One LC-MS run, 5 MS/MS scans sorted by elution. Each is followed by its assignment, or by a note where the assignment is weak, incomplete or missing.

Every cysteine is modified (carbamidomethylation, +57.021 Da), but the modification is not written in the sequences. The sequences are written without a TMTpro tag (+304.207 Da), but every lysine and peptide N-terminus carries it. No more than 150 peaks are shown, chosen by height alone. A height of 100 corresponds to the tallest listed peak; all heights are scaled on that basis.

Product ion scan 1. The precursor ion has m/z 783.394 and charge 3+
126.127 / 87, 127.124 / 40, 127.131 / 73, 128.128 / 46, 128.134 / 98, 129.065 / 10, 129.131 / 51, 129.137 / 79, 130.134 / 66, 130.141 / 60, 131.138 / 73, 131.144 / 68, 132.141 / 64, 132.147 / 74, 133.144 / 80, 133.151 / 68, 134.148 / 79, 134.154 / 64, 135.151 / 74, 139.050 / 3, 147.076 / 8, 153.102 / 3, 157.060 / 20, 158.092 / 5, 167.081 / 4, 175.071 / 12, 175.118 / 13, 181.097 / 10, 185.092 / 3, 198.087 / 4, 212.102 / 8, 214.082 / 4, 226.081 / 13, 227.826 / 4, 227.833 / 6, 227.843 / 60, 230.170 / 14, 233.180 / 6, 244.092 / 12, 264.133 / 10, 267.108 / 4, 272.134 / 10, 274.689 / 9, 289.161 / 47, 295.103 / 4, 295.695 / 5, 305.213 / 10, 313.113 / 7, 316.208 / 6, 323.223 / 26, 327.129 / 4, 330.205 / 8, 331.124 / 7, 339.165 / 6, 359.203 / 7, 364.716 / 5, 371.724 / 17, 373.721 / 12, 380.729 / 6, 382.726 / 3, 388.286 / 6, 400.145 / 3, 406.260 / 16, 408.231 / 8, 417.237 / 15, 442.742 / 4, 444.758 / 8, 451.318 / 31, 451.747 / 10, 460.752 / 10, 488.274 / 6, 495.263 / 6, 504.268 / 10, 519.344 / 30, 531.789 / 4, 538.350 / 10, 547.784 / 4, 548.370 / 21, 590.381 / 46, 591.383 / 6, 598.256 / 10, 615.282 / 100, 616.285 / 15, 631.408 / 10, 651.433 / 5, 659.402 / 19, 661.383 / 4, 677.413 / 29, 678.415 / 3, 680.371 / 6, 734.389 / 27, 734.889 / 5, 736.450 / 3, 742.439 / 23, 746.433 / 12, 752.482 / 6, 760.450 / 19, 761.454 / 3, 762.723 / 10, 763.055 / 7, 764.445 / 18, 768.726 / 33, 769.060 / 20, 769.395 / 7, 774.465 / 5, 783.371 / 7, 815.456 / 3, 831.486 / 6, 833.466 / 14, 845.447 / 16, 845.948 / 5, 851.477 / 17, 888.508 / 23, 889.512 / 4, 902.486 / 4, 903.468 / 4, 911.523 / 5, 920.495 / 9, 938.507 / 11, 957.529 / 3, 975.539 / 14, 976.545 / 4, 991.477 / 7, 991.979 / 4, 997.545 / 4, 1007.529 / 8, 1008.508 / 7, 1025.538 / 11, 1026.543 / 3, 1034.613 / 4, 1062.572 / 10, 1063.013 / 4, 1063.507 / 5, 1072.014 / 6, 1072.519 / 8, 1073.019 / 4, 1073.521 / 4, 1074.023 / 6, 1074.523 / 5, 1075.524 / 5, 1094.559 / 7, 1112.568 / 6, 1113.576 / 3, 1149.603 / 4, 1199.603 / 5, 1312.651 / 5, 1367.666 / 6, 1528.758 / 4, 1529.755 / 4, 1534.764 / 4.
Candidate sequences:
1) NM(+15.99)PGLSAATLASLGGTS(+79.97)SRR isolated at M+1: very low, 15%
2) NM(+15.99)PGLSAATLASLGGTSS(+79.97)RR isolated at M+1: very low, 15%
3) NM(+15.99)PGLSAATLASLGGT(+79.97)SSRR isolated at M+1: very low, 5%
The fragments leave the site open.
Neutral mass: 2347.160 Da (M+1 peak)
Identified fragments, taking the likeliest candidate:
126.127 reporter
127.124 reporter
127.131 reporter
128.128 reporter
128.134 reporter
129.131 reporter
129.137 reporter
130.134 reporter
130.141 reporter
131.138 reporter
131.144 reporter
132.141 reporter
132.147 reporter
133.144 reporter
133.151 reporter
134.148 reporter
134.154 reporter
135.151 reporter
158.092 y1-NH3
175.118 y1
305.213 cleaved tag
408.231 y8-H3PO4^2+
451.747 y9-H3PO4^2+
815.456 b5-H2O
833.466 b5
902.486 b6-H2O
903.468 b6-NH3
920.495 b6
1062.572 b8

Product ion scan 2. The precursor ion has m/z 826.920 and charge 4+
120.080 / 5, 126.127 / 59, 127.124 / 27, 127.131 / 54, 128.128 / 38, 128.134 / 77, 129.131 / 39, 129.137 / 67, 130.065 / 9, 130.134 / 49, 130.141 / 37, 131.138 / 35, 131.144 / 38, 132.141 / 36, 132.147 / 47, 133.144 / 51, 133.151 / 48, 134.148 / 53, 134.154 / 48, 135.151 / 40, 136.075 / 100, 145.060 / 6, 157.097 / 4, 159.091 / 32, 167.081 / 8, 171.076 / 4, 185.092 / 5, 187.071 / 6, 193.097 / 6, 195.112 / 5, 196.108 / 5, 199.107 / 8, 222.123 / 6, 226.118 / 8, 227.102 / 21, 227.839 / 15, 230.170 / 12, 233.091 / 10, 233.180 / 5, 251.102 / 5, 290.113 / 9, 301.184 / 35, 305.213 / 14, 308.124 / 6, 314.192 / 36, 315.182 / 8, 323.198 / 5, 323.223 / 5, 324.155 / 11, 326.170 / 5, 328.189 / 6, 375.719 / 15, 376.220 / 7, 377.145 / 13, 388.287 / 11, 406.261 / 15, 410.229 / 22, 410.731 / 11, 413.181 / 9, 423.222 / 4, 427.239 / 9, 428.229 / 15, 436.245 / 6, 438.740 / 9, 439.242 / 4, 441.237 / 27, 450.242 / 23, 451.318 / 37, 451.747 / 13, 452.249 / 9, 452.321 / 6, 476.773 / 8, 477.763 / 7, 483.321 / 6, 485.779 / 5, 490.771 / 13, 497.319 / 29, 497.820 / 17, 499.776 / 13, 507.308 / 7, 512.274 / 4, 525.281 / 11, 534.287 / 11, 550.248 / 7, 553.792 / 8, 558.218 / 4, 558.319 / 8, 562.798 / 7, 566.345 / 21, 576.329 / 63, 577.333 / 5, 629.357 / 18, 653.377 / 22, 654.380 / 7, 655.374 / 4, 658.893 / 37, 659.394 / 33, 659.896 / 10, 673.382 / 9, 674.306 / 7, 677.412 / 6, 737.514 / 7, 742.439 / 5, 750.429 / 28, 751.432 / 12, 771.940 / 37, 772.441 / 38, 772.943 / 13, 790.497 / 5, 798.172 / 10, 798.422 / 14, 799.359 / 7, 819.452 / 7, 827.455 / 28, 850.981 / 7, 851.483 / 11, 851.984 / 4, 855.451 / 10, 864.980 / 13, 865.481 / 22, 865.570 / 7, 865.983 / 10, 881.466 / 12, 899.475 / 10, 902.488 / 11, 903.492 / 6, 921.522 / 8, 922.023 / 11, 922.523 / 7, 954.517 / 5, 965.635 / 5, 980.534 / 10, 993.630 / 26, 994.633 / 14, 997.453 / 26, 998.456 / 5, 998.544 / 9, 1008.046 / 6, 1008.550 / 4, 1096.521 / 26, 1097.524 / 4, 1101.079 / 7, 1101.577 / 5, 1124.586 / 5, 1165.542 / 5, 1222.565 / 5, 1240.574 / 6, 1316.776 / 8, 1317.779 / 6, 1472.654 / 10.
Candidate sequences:
1) KQQPPEPEWIGDGESTS(+79.97)PSDK: very high, 98%
Modified residues: phosphorylation on S17
Molecular formula: C123[13C]21H226N29[15N]6O50P
Protein match: ATP-binding cassette sub-family F member 1 (ABCF1, Q8NE71)
Location: 6-26
Protein's organism: Homo sapiens
Neutral mass: 3303.651 Da
Identified fragments:
126.127 reporter
127.124 reporter
127.131 reporter
128.128 reporter
128.134 reporter
129.131 reporter
129.137 reporter
130.134 reporter
130.141 reporter
131.138 reporter
131.144 reporter
132.141 reporter
132.147 reporter
133.144 reporter
133.151 reporter
134.148 reporter
134.154 reporter
135.151 reporter
159.091 Imm-W
305.213 cleaved tag
324.155 int. PPE
375.719 y4^2+
376.220 y4^2+ iso1
410.229 y5-H3PO4^2+
410.731 y5-H3PO4^2+ iso1
413.181 int. PEW
451.318 y1
452.321 y1 iso1
497.319 b3^2+
497.820 b3^2+ iso1
550.248 int. PPEPE
566.345 y2
653.377 y3
654.380 y3 iso1
658.893 b6^2+
659.394 b6^2+ iso1
659.896 b6^2+ iso2
737.514 b1
750.429 y4
751.432 y4 iso1
771.940 b8^2+
772.441 b8^2+ iso1
772.943 b8^2+ iso2
819.452 y5-H3PO4
864.980 b9^2+
865.481 b9^2+ iso1
865.570 b2
865.983 b9^2+ iso2
921.522 b10^2+
922.023 b10^2+ iso1
922.523 b10^2+ iso2
965.635 a3
993.630 b3
994.633 b3 iso1
998.544 b12-H2O^2+
1316.776 b6
1317.779 b6 iso1

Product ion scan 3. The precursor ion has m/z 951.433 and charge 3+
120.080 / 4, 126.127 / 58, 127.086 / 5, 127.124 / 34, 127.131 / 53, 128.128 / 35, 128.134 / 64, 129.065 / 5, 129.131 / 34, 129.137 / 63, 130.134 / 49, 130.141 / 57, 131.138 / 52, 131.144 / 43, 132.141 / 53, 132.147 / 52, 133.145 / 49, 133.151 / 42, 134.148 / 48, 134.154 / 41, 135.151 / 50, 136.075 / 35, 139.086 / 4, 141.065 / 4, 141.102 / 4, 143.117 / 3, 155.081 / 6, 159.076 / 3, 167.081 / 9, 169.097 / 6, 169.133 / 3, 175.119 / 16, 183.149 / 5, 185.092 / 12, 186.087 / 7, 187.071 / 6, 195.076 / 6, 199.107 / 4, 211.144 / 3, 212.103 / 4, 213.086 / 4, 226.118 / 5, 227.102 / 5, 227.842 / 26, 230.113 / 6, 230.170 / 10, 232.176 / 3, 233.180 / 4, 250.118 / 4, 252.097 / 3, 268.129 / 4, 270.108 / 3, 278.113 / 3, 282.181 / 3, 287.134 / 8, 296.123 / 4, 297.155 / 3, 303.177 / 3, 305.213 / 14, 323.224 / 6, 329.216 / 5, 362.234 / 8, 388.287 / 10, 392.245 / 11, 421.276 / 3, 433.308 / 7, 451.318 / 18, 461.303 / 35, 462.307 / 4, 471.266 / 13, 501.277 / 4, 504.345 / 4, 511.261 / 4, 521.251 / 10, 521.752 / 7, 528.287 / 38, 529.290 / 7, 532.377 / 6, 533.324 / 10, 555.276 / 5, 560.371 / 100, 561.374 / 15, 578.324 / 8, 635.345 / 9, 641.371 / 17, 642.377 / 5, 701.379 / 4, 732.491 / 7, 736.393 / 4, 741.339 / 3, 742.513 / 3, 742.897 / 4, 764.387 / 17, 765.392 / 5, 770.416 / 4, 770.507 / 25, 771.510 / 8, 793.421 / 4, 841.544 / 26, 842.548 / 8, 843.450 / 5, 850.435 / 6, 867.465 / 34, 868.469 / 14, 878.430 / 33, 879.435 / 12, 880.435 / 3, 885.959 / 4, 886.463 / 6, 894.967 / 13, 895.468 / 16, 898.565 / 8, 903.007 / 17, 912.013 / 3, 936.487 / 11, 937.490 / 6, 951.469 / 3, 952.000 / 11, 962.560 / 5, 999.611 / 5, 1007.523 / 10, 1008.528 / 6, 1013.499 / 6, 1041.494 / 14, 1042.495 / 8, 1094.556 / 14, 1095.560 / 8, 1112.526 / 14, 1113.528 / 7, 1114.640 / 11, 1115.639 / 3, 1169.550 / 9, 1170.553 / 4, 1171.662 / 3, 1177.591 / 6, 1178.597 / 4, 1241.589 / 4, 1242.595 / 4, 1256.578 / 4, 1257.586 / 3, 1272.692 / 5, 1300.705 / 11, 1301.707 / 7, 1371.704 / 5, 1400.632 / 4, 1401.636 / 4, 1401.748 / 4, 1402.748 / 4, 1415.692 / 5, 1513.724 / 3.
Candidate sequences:
1) SWGENYAGSSGLM(+15.99)SAS(+79.97)PELGPAQR: very high, 98%
Modified residues: oxidation on M13 and phosphorylation on S16
Molecular formula: C112[13C]7H184N31[15N]2O44PS
Protein match: 4'-phosphopantetheine phosphatase (PANK4, Q9NVE7)
Location: 378-401
Protein's organism: Homo sapiens
Neutral mass: 2851.277 Da
Identified fragments:
126.127 reporter
127.124 reporter
127.131 reporter
128.128 reporter
128.134 reporter
129.131 reporter
129.137 reporter
130.134 reporter
130.141 reporter
131.138 reporter
131.144 reporter
132.141 reporter
132.147 reporter
133.145 reporter
133.151 reporter
134.148 reporter
134.154 reporter
135.151 reporter
136.075 Imm-Y
175.119 y1
226.118 int. GPA
297.155 int. PAQ
303.177 y2
305.213 cleaved tag
392.245 b1
471.266 y4
511.261 y5-NH3
528.287 y5
529.290 y5 iso1
578.324 b2
635.345 b3
641.371 y6
642.377 y6 iso1
736.393 a4
764.387 b4
765.392 b4 iso1
770.416 y7
850.435 y8-NH3
867.465 y8
868.469 y8 iso1
878.430 b5
879.435 b5 iso1
880.435 b5 iso2
936.487 y9-H3PO4
937.490 y9-H3PO4 iso1
1007.523 y10-H3PO4
1008.528 y10-H3PO4 iso1
1013.499 a6
1041.494 b6
1042.495 b6 iso1
1094.556 y11-H3PO4
1095.560 y11-H3PO4 iso1
1112.526 b7
1113.528 b7 iso1
1169.550 b8
1170.553 b8 iso1
1241.589 y12-H3PO4
1242.595 y12-H3PO4 iso1
1256.578 b9
1257.586 b9 iso1
1400.632 b11
1401.636 b11 iso1
1513.724 b12

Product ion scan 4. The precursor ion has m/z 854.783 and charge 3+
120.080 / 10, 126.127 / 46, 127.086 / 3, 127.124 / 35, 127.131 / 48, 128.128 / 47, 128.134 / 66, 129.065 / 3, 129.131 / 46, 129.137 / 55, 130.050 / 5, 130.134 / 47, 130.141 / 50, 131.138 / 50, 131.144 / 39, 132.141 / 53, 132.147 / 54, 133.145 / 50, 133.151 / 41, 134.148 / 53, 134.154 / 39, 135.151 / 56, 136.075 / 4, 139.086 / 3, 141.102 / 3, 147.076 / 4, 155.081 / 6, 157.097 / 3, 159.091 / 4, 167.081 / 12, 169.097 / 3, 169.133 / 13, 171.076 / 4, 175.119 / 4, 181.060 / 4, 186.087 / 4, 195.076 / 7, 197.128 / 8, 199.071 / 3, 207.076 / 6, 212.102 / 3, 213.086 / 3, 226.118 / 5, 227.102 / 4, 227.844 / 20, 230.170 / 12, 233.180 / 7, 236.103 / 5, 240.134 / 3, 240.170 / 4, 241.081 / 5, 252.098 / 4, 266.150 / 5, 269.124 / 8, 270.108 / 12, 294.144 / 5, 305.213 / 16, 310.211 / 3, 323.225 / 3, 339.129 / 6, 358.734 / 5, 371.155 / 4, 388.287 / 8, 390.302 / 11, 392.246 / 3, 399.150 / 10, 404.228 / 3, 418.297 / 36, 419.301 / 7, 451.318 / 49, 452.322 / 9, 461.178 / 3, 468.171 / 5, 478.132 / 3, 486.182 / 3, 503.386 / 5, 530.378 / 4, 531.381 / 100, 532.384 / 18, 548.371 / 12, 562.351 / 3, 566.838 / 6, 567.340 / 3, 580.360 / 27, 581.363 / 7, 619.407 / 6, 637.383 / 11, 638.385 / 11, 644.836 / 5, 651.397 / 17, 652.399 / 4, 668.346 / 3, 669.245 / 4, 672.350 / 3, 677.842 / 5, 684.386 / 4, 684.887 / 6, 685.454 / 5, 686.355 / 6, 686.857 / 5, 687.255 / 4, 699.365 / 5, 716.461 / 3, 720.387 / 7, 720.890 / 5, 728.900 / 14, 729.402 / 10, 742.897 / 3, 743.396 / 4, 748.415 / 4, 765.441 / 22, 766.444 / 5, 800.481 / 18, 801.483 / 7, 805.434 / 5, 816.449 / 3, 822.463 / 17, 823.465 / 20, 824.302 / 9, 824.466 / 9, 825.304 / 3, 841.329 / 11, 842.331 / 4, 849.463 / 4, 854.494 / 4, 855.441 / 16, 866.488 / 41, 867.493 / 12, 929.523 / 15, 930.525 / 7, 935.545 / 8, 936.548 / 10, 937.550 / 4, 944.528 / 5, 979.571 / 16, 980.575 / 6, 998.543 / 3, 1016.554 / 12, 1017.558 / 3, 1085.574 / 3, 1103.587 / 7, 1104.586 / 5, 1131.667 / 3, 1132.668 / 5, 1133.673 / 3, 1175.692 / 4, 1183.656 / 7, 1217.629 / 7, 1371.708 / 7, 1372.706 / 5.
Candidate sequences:
1) IIPGDESSNAT(+79.97)LLTNAEK isolated at M+1: very high, 99%
Modified residues: phosphorylation on T11
Molecular formula: C95[13C]14H184N23[15N]4O40P
Protein match: Membrane-associated guanylate kinase, WW and PDZ domain-containing protein 1 (MAGI1, Q96QZ7)
Location: 1090-1107
Protein's organism: Homo sapiens
Neutral mass: 2561.327 Da (M+1 peak)
Identified fragments:
126.127 reporter
127.086 int. PG-CO
127.124 reporter
127.131 reporter
128.128 reporter
128.134 reporter
129.131 reporter
129.137 reporter
130.134 reporter
130.141 reporter
131.138 reporter
131.144 reporter
132.141 reporter
132.147 reporter
133.145 reporter
133.151 reporter
134.148 reporter
134.154 reporter
135.151 reporter
155.081 int. PG
186.087 int. NA
270.108 int. PGD
305.213 cleaved tag
390.302 a1
399.150 int. PGDE
418.297 b1
419.301 b1 iso1
451.318 y1
452.322 y1 iso1
486.182 int. PGDES
503.386 a2
531.381 b2
532.384 b2 iso1
562.351 y2-H2O
580.360 y2
581.363 y2 iso1
651.397 y3
652.399 y3 iso1
685.454 b4
748.415 y4-NH3
765.441 y4
766.444 y4 iso1
800.481 b5
801.483 b5 iso1
849.463 y5-NH3
866.488 y5
867.493 y5 iso1
929.523 b6
930.525 b6 iso1
979.571 y6
980.575 y6 iso1
998.543 b7-H2O
1016.554 b7
1017.558 b7 iso1
1085.574 b8-H2O
1103.587 b8
1104.586 b8 iso1
1175.692 y8-H3PO4
1217.629 b9
1371.708 b11-H3PO4
1372.706 b11-H3PO4 iso1

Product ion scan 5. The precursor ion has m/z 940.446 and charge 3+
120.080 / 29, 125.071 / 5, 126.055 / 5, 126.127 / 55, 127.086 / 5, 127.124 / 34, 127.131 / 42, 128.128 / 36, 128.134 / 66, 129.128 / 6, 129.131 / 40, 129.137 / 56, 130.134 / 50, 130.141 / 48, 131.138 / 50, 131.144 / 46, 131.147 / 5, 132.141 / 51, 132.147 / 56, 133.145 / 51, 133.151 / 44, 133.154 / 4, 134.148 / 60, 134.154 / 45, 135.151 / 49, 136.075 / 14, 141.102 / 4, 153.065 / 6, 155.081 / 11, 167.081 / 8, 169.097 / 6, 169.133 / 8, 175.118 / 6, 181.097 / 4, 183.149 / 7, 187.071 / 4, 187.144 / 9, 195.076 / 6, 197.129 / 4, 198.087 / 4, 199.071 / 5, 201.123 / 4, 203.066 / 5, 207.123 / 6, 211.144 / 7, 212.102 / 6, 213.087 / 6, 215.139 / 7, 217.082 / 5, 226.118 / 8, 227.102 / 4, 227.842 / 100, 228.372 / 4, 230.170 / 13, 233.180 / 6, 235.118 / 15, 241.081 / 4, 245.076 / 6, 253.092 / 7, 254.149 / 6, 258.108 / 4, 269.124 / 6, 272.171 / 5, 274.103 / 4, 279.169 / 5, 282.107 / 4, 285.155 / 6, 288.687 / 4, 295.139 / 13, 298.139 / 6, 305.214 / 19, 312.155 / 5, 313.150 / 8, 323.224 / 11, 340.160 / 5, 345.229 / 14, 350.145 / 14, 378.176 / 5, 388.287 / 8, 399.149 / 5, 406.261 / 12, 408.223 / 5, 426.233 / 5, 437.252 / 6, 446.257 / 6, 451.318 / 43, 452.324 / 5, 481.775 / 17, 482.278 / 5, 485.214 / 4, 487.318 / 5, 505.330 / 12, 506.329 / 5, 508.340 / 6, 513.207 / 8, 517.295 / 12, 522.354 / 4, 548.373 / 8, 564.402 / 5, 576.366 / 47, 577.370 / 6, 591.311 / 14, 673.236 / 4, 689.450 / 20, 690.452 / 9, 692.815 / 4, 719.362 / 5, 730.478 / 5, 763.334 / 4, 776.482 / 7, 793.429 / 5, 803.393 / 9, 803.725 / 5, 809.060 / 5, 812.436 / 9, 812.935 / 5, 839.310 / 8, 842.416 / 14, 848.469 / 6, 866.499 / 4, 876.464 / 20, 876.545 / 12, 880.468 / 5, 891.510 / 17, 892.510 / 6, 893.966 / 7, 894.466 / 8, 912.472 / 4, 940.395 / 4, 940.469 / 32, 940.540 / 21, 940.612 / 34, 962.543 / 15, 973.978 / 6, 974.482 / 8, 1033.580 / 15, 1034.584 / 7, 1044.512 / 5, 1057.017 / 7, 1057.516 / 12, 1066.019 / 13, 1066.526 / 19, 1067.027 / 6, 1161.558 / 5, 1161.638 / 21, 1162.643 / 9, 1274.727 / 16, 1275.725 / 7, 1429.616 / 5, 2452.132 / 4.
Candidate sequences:
1) TVAISDAAQLPHDYCTT(+79.97)PGGTLF: moderate, 70%
2) TVAISDAAQLPHDYCT(+79.97)TPGGTLF: very low, 25%
The fragments leave the site open.
Protein match: Eukaryotic translation initiation factor 4E-binding protein 2 (EIF4EBP2, Q13542)
Location: 21-43
Protein's organism: Homo sapiens
Neutral mass: 2818.316 Da
Identified fragments, taking the likeliest candidate:
120.080 Imm-F
126.127 reporter
127.124 reporter
127.131 reporter
128.128 reporter
128.134 reporter
129.128 reporter
129.131 reporter
129.137 reporter
130.134 reporter
130.141 reporter
131.138 reporter
131.144 reporter
131.147 reporter
132.141 reporter
132.147 reporter
133.145 reporter
133.151 reporter
133.154 reporter
134.148 reporter
134.154 reporter
135.151 reporter
136.075 Imm-Y
212.102 int. PGG
258.108 int. DAA
274.103 int. SDA
279.169 y2
305.214 cleaved tag
313.150 int. PGGT
350.145 int. PHD
406.261 b1
426.233 int. PGGTL
487.318 b2-H2O
505.330 b2
506.329 b2 iso1
513.207 int. PHDY
548.373 a3
576.366 b3
577.370 b3 iso1
591.311 y6
673.236 int. PHDYC
689.450 b4
690.452 b4 iso1
776.482 b5
812.436 b13^2+
812.935 b13^2+ iso1
891.510 b6
892.510 b6 iso1
893.966 b14^2+
894.466 b14^2+ iso1
962.543 b7
973.978 b15^2+
974.482 b15^2+ iso1
1033.580 b8
1034.584 b8 iso1
1066.019 b17-H3PO4^2+
1066.526 b17-H3PO4^2+ iso1
1067.027 b17-H3PO4^2+ iso2
1161.638 b9
1162.643 b9 iso1
1274.727 b10
1275.725 b10 iso1

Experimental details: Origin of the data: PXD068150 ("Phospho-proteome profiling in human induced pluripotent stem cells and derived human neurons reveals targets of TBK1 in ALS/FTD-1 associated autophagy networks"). Taxon: Homo sapiens. Sample conditions: method: TMTpro 18-plex, Orbitrap HCD MS2. Proteolysis: trypsin. Precursors were fragmented using HCD.